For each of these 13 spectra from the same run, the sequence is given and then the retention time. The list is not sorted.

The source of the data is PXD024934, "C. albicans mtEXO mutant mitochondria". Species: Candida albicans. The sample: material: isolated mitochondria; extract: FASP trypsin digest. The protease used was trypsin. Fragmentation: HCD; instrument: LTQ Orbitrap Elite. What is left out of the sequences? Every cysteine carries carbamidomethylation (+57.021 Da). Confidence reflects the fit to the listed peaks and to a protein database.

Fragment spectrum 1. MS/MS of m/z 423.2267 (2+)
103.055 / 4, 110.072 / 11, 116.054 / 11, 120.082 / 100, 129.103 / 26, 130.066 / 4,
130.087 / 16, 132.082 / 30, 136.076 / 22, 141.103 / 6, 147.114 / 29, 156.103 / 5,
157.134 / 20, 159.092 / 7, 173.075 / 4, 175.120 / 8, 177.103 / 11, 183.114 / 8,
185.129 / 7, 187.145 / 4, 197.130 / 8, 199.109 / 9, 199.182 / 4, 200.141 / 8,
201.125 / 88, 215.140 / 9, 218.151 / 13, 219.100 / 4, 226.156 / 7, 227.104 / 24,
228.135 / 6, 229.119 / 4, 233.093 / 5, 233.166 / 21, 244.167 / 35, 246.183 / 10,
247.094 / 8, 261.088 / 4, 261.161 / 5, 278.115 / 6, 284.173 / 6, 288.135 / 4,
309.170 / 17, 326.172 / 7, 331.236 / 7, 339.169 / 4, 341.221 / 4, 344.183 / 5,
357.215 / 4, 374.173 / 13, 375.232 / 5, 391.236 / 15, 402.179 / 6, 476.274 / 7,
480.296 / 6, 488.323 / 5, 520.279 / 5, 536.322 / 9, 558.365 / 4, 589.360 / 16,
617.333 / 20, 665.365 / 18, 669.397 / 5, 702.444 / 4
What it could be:
1. DLPEFPK [0.99]
Identified fragments:
m/z 120.082: immonium F
m/z 201.125: a2+
m/z 244.167: y2+
m/z 147.114: y1+
m/z 129.103: y1-H2O+
m/z 227.104: int. PE
m/z 617.333: y5+
m/z 309.170: y5++
m/z 130.087: y1-NH3+
m/z 391.236: y3+
m/z 374.173: int. PEF
m/z 199.109: int. PE-CO
m/z 326.172: b3+
m/z 226.156: y2-H2O+
m/z 520.279: y4+
m/z 229.119: b2+
Retention time: 72.1 min

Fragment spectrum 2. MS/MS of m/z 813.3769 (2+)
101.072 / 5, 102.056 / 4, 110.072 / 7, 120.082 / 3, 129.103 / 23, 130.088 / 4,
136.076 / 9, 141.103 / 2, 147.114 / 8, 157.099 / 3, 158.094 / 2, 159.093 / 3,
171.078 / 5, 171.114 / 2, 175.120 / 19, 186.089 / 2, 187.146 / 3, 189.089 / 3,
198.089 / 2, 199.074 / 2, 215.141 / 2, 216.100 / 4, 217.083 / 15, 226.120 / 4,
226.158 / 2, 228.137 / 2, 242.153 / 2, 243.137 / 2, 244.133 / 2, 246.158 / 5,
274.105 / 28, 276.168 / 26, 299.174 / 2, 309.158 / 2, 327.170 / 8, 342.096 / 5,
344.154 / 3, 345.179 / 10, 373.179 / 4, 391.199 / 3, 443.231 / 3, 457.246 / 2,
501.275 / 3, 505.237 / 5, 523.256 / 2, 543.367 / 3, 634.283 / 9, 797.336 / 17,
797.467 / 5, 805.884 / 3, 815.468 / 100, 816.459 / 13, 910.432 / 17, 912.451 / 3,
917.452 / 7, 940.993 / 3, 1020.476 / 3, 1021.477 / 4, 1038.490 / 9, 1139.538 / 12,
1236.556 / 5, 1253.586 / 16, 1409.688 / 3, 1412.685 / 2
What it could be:
1. TDGVNTQLYENDTR [0.99]
Identified fragments:
m/z 274.105: b3+
m/z 276.168: y2+
m/z 129.103: int. GV-CO
m/z 175.120: y1+
m/z 910.432: y7+
m/z 1253.586: y10+
m/z 217.083: b2+
m/z 1139.538: y9+
m/z 1038.490: y8+
m/z 136.076: immonium Y
m/z 634.283: y5+
m/z 505.237: y4+
m/z 1236.556: y10-NH3+
m/z 101.072: immonium Q
m/z 216.100: int. NT
m/z 102.056: immonium E
m/z 391.199: y3+
m/z 1020.476: y8-H2O+
m/z 443.231: int. VNTQ
m/z 189.089: a2+
m/z 157.099: int. GV
m/z 158.094: y1-NH3+
m/z 198.089: int. NT-H2O
m/z 242.153: int. QL
m/z 199.074: b2-H2O+
m/z 457.246: int. NTQL
Retention time: 52.1 min

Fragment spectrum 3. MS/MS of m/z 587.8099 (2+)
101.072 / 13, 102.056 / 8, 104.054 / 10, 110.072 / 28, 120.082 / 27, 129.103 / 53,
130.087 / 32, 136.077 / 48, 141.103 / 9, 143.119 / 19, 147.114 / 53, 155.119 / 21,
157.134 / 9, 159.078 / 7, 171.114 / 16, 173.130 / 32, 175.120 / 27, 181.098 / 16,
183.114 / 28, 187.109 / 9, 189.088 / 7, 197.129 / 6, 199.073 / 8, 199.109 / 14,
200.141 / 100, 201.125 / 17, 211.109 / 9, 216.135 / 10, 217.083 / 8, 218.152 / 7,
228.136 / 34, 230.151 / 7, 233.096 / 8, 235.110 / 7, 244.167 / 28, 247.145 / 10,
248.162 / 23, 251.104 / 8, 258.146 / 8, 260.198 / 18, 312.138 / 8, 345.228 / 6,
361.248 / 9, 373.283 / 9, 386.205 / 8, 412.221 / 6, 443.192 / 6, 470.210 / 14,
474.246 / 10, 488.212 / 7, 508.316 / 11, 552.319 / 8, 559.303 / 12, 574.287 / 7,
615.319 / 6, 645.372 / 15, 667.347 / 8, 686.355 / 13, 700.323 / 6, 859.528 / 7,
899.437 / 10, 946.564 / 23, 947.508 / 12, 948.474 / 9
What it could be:
1. GGLGNMHFLTK [0.99]
Identified fragments:
m/z 200.141: a3+
m/z 147.114: y1+
m/z 129.103: y1-H2O+
m/z 228.136: b3+
m/z 130.087: y1-NH3+
m/z 110.072: immonium H
m/z 120.082: immonium F
m/z 248.162: y2+
m/z 645.372: y5+
m/z 559.303: y10++
m/z 508.316: y4+
m/z 104.054: immonium M
m/z 474.246: y8++
m/z 361.248: y3+
m/z 230.151: y2-H2O+
Retention time: 68.1 min

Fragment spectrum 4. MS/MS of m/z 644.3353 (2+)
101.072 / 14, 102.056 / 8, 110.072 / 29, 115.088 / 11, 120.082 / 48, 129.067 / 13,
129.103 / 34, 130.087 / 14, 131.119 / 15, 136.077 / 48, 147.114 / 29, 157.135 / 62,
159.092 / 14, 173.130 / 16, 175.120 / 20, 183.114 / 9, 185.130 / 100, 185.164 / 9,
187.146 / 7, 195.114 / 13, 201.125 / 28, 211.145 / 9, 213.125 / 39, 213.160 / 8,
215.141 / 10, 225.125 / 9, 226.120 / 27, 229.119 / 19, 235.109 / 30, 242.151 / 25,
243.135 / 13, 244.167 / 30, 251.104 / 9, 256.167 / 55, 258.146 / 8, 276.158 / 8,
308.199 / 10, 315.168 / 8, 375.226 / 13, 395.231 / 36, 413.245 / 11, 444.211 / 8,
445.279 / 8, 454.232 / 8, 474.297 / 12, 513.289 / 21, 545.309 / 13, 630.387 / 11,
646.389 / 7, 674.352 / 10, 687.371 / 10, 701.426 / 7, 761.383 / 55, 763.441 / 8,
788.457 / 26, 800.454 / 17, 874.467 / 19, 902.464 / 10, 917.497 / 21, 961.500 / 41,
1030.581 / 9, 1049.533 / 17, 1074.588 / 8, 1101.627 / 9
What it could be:
1. DFPQLDSQLPK [0.99]
Identified fragments:
m/z 120.082: immonium F
m/z 129.103: y1-H2O+
m/z 244.167: y2+
m/z 235.109: a2+
m/z 147.114: y1+
m/z 513.289: y9++
m/z 800.454: y7+
m/z 130.087: y1-NH3+
m/z 101.072: immonium Q
m/z 687.371: y6+
Another precursor seems to contribute: IAALESAGVVVEK (2+), giving b2+ 185.130, b3+ 256.167, y2+ 276.158, y3+ 375.226, y4+ 474.297, y6+ 630.387, y7+ 701.426, y8+ 788.457, y9+ 917.497, y10+ 1030.581, y11+ 1101.627
Retention time: 94.3 min

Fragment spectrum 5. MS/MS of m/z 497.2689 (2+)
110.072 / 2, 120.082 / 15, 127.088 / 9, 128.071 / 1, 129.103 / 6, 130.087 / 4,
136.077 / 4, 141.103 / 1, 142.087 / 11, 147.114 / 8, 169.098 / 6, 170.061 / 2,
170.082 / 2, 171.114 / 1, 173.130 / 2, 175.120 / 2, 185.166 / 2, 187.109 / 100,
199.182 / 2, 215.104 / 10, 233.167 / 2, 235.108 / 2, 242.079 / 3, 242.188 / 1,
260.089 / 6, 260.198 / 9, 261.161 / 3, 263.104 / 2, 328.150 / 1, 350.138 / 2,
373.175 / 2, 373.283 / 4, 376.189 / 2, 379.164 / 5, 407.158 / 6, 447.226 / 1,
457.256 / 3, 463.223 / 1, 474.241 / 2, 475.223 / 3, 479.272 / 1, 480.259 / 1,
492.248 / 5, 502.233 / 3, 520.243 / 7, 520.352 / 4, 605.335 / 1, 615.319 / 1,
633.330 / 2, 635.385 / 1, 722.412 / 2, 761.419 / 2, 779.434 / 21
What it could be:
1. DVGSDFLLK [0.99]
Identified fragments:
m/z 187.109: a2+
m/z 779.434: y7+
m/z 120.082: immonium F
m/z 215.104: b2+
m/z 260.198: y2+
m/z 147.114: y1+
m/z 407.158: int. GSDF
m/z 260.089: int. GSD
m/z 129.103: y1-H2O+
m/z 130.087: y1-NH3+
m/z 373.283: y3+
m/z 520.352: y4+
m/z 242.079: int. GSD-H2O
m/z 261.161: int. FL
m/z 350.138: int. SDF
m/z 263.104: int. DF
m/z 233.167: int. FL-CO
m/z 235.108: int. DF-CO
m/z 376.189: int. DFL
m/z 722.412: y6+
m/z 761.419: y7-H2O+
m/z 635.385: y5+
m/z 463.223: int. SDFL
m/z 242.188: y2-H2O+
Retention time: 92.4 min

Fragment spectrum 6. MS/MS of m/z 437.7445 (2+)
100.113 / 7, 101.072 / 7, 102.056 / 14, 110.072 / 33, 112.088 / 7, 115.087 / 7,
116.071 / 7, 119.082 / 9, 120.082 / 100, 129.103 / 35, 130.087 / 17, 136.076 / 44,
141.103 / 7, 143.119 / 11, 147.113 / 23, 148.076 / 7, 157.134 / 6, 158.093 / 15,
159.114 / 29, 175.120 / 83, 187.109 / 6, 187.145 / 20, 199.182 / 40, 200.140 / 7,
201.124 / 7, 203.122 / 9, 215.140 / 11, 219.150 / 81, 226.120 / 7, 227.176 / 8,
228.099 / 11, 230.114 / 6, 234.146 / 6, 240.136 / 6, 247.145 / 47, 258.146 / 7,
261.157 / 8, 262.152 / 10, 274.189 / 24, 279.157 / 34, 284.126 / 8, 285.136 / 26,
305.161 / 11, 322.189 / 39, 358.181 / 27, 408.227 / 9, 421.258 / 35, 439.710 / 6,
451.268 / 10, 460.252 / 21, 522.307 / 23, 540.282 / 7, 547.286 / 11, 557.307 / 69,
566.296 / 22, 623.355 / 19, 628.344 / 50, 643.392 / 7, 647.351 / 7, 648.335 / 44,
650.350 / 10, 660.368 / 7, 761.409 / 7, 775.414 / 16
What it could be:
1. VFAPGEVR [0.99]
Identified fragments:
m/z 120.082: immonium F
m/z 175.120: y1+
m/z 219.150: a2+
m/z 557.307: y5+
m/z 628.344: y6+
m/z 247.145: b2+
m/z 279.157: y5++
m/z 274.189: y2+
m/z 460.252: y4+
m/z 775.414: y7+
m/z 158.093: y1-NH3+
m/z 102.056: immonium E
m/z 284.126: int. PGE
m/z 226.120: int. APG
m/z 540.282: y5-NH3+
m/z 112.088: immonium R-NH3
Retention time: 40.5 min

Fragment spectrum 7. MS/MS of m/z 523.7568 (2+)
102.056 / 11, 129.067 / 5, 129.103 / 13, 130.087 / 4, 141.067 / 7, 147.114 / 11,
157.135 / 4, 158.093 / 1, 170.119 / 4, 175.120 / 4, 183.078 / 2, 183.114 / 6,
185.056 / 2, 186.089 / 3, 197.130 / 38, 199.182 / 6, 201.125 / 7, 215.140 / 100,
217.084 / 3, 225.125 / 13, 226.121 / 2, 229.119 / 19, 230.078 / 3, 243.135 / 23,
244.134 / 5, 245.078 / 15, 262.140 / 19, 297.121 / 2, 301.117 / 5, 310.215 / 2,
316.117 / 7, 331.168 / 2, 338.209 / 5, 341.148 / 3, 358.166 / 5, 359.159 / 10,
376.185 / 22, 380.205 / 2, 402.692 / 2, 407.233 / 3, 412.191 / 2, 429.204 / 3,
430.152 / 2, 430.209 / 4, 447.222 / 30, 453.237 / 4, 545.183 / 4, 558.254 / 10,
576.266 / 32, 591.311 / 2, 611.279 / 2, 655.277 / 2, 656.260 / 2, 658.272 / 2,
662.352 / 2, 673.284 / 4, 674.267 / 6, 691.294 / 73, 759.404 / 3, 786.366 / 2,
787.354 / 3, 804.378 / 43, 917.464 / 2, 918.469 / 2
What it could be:
1. ELLDEANDK [0.99]
Identified fragments:
m/z 215.140: a2+
m/z 691.294: y6+
m/z 804.378: y7+
m/z 576.266: y5+
m/z 447.222: y4+
m/z 243.135: b2+
m/z 376.185: y3+
m/z 229.119: int. LD
m/z 262.140: y2+
m/z 245.078: int. DE
m/z 129.103: y1-H2O+
m/z 225.125: b2-H2O+
m/z 147.114: y1+
m/z 102.056: a1+
m/z 558.254: y5-H2O+
m/z 359.159: y3-NH3+
m/z 201.125: int. LD-CO
m/z 316.117: int. DEA
m/z 674.267: y6-NH3+
m/z 358.166: int. LDE
m/z 338.209: b3-H2O+
m/z 301.117: int. AND
m/z 244.134: y2-H2O+
m/z 130.087: y1-NH3+
m/z 673.284: y6-H2O+
m/z 453.237: b4-H2O+
m/z 217.084: int. DE-CO
m/z 429.204: int. LDEA
m/z 230.078: int. ND
m/z 787.354: y7-NH3+
m/z 186.089: int. AN
m/z 786.366: y7-H2O+
m/z 402.692: y7++
m/z 918.469: y8+ isotope
m/z 917.464: y8+
m/z 158.093: int. AN-CO
Retention time: 39.5 min

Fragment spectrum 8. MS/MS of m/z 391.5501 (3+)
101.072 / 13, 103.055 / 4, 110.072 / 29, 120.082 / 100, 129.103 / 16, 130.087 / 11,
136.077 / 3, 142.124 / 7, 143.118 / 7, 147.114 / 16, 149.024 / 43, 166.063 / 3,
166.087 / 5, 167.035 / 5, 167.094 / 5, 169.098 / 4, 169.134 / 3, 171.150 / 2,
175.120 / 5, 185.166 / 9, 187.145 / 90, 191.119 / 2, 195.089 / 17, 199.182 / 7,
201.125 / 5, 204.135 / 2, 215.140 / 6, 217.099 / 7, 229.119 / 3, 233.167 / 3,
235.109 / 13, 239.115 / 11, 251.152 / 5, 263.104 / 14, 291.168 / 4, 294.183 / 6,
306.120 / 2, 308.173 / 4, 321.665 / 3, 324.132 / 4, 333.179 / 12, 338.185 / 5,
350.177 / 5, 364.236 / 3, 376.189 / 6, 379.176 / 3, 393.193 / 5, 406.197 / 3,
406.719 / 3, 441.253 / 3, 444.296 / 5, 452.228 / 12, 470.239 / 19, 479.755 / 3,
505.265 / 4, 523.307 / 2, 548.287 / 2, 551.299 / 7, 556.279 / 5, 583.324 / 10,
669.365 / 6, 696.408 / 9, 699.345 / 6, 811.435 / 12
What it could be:
1. TIFDLLHGEK [0.99]
Identified fragments:
m/z 120.082: immonium F
m/z 187.145: a2+
m/z 110.072: immonium H
m/z 470.239: y4+
m/z 195.089: int. HG
m/z 147.114: y1+
m/z 129.103: y1-H2O+
m/z 263.104: int. FD
m/z 235.109: int. FD-CO
m/z 452.228: y4-H2O+
m/z 811.435: y7+
m/z 333.179: y3+
m/z 130.087: y1-NH3+
m/z 583.324: y5+
m/z 696.408: y6+
m/z 215.140: b2+
m/z 376.189: int. IFD
m/z 201.125: int. DL-CO
m/z 167.094: y3++
m/z 251.152: int. LH
m/z 308.173: int. LHG
m/z 324.132: int. HGE
m/z 364.236: int. LLH
m/z 229.119: int. DL
m/z 479.755: y8++
m/z 306.120: int. HGE-H2O
Retention time: 102.9 min

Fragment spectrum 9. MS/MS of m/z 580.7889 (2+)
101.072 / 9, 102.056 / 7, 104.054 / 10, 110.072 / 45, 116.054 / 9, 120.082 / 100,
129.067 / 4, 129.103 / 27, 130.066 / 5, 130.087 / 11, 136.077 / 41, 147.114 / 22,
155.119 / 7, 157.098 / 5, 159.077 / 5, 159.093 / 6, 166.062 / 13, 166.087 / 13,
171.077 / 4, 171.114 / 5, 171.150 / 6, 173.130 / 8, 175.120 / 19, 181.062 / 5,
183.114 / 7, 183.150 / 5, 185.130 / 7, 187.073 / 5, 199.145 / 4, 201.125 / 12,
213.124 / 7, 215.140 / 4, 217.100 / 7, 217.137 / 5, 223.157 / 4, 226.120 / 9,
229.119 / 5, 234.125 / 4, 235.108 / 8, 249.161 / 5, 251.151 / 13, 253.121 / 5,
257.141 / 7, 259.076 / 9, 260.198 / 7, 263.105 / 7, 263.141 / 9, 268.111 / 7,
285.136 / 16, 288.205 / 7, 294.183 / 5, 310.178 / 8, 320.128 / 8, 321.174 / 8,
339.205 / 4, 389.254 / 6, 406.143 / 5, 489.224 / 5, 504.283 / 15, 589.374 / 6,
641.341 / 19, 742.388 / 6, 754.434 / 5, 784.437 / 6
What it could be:
1. FDGVTSMLYK [0.99]
Identified fragments:
m/z 120.082: immonium F
m/z 136.077: immonium Y
m/z 129.103: y1-H2O+
m/z 147.114: y1+
m/z 641.341: y5+
m/z 130.087: y1-NH3+
m/z 104.054: immonium M
m/z 310.178: y2+
m/z 235.108: a2+
m/z 320.128: b3+
m/z 321.174: y5++
m/z 263.105: b2+
m/z 742.388: y6+
Retention time: 89.4 min

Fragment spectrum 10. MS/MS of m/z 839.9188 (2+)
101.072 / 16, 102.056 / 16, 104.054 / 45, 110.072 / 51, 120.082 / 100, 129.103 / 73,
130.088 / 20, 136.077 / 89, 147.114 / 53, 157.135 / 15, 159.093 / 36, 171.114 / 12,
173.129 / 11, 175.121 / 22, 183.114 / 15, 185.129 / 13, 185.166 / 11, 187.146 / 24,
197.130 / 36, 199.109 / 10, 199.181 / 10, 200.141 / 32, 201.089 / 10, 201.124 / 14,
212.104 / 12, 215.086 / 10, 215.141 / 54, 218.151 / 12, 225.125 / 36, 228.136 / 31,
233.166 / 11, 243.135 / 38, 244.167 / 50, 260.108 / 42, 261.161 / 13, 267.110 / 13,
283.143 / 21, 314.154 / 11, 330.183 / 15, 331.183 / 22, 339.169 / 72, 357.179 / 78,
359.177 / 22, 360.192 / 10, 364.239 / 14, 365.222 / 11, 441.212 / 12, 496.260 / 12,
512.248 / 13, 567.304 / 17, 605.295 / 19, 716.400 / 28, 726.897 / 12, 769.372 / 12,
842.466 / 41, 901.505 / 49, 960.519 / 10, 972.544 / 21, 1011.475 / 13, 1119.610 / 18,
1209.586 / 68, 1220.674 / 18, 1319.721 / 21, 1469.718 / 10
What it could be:
1. ELNLPTNQAMAMFAK [0.99]
Identified fragments:
m/z 120.082: immonium F
m/z 357.179: b3+
m/z 129.103: y1-H2O+
m/z 339.169: b3-H2O+
m/z 1209.586: y11+
m/z 215.141: a2+
m/z 147.114: y1+
m/z 104.054: immonium M
m/z 243.135: b2+
m/z 225.125: b2-H2O+
m/z 200.141: y2-H2O+
m/z 130.088: y1-NH3+
m/z 605.295: y11++
m/z 567.304: y5+
m/z 102.056: a1+
m/z 101.072: immonium Q
m/z 201.124: y2-NH3+
m/z 1011.475: y9+
m/z 512.248: int. PTNQA
m/z 218.151: y2+
m/z 769.372: y7+
m/z 441.212: int. PTNQ
m/z 496.260: y4+
m/z 365.222: y3+
Another precursor seems to contribute: AGMVVTFAPAGVTTEVK (2+), giving b3+ 260.108, b4+ 359.177, y9+ 901.505, y10+ 972.544, y11+ 1119.610, y13+ 1319.721
Retention time: 124.6 min

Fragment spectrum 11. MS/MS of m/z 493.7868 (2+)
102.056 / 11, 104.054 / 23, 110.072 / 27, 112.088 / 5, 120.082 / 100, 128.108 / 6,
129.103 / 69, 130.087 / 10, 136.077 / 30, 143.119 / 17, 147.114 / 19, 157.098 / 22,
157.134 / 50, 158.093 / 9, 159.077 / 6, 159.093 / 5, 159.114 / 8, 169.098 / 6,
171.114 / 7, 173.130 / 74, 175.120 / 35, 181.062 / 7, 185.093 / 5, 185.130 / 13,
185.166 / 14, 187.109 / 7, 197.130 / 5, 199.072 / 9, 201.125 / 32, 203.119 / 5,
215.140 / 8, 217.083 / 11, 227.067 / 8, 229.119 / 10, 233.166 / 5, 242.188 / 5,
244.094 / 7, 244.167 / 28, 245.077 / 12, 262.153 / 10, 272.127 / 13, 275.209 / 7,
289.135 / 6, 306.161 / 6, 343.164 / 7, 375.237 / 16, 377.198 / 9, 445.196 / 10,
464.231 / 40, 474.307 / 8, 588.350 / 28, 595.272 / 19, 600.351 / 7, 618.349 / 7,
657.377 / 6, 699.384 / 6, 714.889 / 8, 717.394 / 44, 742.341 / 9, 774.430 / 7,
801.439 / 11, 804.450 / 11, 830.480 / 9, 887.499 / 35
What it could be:
1. VGIENVLSR [0.99]
Identified fragments:
m/z 129.103: a2+
m/z 717.394: y6+
m/z 887.499: y8+
m/z 175.120: y1+
m/z 588.350: y5+
m/z 157.098: b2+
m/z 375.237: y3+
m/z 102.056: immonium E
m/z 262.153: y2+
m/z 158.093: y1-NH3+
m/z 830.480: y7+
m/z 474.307: y4+
m/z 343.164: int. ENV
m/z 699.384: y6-H2O+
m/z 112.088: immonium R-NH3
m/z 242.188: a3+
Retention time: 73.2 min

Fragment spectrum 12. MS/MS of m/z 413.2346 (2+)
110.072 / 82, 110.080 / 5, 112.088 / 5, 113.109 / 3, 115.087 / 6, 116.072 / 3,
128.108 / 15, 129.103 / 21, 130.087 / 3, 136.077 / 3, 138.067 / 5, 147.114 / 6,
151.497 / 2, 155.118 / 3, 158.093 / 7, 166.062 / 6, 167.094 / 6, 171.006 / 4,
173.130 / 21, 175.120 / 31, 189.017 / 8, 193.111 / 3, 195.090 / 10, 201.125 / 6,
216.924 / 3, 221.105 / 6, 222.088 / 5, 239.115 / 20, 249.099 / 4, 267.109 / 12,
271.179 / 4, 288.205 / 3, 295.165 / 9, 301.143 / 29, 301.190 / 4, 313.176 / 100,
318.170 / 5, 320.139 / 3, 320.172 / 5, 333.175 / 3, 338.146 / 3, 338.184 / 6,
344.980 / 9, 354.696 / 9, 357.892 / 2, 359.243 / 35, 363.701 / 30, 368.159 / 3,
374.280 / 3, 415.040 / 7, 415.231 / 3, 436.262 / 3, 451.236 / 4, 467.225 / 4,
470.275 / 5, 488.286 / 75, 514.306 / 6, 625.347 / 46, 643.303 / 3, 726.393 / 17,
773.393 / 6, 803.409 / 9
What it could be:
1. VTHEALR [0.99]
Identified fragments:
m/z 313.176: y5++
m/z 110.072: immonium H
m/z 488.286: y4+
m/z 625.347: y5+
m/z 359.243: y3+
m/z 175.120: y1+
m/z 363.701: y6++
m/z 173.130: a2+
m/z 239.115: int. TH
m/z 726.393: y6+
m/z 267.109: int. HE
m/z 354.696: y6-H2O++
m/z 158.093: y1-NH3+
m/z 221.105: int. TH-H2O
m/z 201.125: b2+
m/z 338.184: b3+
m/z 112.088: immonium R-NH3
m/z 470.275: y4-H2O+
m/z 320.172: b3-H2O+
m/z 467.225: b4+
m/z 249.099: int. HE-H2O
m/z 451.236: int. HEAL
m/z 271.179: y2-NH3+
m/z 368.159: int. THE
m/z 338.146: int. HEA
m/z 288.205: y2+
m/z 320.139: int. HEA-H2O
Retention time: 19.2 min

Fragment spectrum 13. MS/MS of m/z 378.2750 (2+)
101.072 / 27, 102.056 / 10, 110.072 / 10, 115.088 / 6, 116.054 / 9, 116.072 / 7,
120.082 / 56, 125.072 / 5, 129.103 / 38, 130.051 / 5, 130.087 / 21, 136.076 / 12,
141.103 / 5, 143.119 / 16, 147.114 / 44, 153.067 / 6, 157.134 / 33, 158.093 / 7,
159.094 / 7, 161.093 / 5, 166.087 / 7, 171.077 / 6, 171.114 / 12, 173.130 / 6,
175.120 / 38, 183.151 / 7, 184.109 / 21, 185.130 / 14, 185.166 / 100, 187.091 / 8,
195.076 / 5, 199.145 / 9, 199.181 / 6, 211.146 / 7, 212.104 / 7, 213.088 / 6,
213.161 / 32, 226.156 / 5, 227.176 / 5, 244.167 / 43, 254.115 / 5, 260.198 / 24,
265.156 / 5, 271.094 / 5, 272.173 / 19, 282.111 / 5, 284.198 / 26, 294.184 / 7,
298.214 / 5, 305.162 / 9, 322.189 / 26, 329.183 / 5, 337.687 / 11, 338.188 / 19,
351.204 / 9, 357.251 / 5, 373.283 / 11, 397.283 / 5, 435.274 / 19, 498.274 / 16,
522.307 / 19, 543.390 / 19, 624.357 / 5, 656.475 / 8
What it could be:
1. VLAVLLK [0.95]
Identified fragments:
m/z 185.166: a2+
m/z 147.114: y1+
m/z 129.103: y1-H2O+
m/z 213.161: b2+
m/z 284.198: b3+
m/z 260.198: y2+
m/z 130.087: y1-NH3+
m/z 543.390: y5+
m/z 373.283: y3+
m/z 656.475: y6+
m/z 397.283: int. LAVL
Retention time: 71.3 min